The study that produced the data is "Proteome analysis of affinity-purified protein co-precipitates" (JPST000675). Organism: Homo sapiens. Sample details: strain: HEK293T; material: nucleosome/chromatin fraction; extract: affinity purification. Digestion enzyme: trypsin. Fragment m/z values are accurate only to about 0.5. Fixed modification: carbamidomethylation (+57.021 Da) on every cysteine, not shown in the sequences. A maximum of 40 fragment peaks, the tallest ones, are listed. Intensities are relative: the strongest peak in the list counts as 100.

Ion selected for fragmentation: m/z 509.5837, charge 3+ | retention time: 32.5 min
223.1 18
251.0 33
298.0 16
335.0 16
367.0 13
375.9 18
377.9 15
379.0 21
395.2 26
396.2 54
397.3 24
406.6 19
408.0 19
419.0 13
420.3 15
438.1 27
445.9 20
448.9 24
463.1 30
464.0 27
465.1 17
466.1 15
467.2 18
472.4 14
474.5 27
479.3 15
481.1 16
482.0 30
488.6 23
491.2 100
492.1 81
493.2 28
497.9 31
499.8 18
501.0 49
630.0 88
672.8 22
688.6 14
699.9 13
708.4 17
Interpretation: YSPTSPTYSPTTPK
Confidence: high
Formula: C69H103N15O24
Bonds covered: 3 of 13
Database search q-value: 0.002
Taxon: Homo sapiens
Observed mass: 1525.729 Da
Order not shown by the fragments: Y1-S2, P3-Y8, S9-P10, T11-K14
Ions assigned: b2 = 251.0, y4 = 445.9, b4 or b8++ = 448.9, y6 = 630.0